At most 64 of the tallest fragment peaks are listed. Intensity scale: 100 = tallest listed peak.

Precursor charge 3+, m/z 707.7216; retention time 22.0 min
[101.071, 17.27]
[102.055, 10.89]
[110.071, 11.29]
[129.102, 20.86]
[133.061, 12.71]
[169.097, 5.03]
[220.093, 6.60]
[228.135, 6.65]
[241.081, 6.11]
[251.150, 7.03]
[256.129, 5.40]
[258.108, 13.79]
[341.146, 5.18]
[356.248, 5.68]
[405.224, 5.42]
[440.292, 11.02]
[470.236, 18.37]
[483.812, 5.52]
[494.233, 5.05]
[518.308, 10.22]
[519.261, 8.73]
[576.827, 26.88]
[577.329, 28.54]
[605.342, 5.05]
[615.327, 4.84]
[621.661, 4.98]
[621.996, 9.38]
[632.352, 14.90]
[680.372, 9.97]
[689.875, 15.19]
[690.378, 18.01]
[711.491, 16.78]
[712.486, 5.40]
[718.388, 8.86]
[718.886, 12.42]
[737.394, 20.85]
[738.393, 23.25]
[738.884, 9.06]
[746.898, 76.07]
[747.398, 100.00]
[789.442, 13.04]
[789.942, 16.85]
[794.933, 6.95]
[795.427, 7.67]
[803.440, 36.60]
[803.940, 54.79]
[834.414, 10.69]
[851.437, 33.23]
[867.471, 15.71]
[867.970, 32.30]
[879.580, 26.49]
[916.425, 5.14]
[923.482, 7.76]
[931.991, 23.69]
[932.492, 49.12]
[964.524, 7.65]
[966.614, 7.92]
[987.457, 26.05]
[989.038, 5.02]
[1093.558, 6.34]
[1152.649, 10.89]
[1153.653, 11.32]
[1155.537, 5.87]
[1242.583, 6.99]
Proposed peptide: MEGIRAEEAPASPAPVRLVK
Match confidence: fairly confident, 90%
Mods: none; Molecular formula: C92H157N27O28S; Monoisotopic mass: 2120.1412 Da; Precursor error: +0.8 ppm; Bond coverage: 5 of 19; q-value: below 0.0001; Protein: PUA domain containing protein (Amuc_1818, B2UN25); Protein positions: 204-223; Species: Akkermansia muciniphila; Neutral mass: 2120.143 Da; Stretches of unproven order: M1-E8, P10-A11, P13-A14, P15-K20
Explained peaks:
102.055	imm E
129.102	y1-H2O
356.248	y6^2
440.292	y8^2
483.812	y9^2
494.233	b9^2
711.491	y6
879.580	y8
916.425	b8
966.614	y9
987.457	b9
1155.537	b11
1242.583	b12

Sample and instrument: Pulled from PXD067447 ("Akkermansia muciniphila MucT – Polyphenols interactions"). Organism of origin: Akkermansia muciniphila ATCC BAA-835. Conditions of this sample: strain: MucT (ATCC BAA-835); material: cells; medium: basal medium; treatment: vehicle control; time: 21 h. The protease used was trypsin. For these measurements the instrument was Orbitrap Exploris 480 and fragmentation was done by HCD.